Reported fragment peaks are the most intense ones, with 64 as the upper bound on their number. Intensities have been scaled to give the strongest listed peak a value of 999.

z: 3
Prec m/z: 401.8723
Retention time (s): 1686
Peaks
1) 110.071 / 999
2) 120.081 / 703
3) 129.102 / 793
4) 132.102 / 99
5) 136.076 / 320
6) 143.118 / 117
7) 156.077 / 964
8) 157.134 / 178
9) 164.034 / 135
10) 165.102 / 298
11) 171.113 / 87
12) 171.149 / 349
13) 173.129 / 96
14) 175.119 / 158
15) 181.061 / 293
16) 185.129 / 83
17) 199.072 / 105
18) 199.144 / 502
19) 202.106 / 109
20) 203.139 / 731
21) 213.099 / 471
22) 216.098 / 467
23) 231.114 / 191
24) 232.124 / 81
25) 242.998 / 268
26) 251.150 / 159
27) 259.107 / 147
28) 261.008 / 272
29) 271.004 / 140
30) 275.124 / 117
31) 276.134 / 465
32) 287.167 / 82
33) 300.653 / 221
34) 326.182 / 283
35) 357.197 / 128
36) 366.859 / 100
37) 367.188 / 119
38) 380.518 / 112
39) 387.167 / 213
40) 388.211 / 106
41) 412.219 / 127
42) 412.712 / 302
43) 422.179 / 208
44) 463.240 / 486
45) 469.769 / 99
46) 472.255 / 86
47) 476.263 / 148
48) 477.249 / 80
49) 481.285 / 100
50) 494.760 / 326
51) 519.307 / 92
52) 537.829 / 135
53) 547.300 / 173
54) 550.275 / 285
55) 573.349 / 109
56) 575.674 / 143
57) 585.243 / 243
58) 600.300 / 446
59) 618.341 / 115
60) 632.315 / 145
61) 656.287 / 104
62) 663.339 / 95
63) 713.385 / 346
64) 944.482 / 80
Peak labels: y1 = 156.077 | y2 = 213.099 | y3 = 326.182 | y4 = 463.240 | y4++ = 232.124 | y5 = 600.300 | y5++ = 300.653 | y6 = 713.385 | y6++ = 357.197 | y8++ = 494.760 | b2 = 216.098 | y7-NH3++ = 412.712 | y9-NH3++ = 550.275 | b2-NH3 = 199.072 | int(LG-CO) = 143.118 | int(LG) = 171.113 | int(IH) = 251.150 | int(HH) = 275.124 | int(QF) = 276.134 | int(IHH) = 388.211 | H immonium = 110.071 | F immonium = 120.081
Matches:
* SQFQIHHLGH (confident)
Precursor error: +0.5 ppm | Matched intensity: 49% | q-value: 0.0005 | Protein's organism: Homo sapiens | Precursor neutral mass: 1202.595 Da | Order not fixed by the main ion series: S1-Q2, F3-Q4

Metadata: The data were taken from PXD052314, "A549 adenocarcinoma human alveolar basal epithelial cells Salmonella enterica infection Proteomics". Organisms in this study: Escherichia coli and Homo sapiens. Conditions of this sample: strain: A549; material: cells. No enzymatic digestion preceded the measurement of these peptides. Acquisition: HCD on Orbitrap Exploris 480.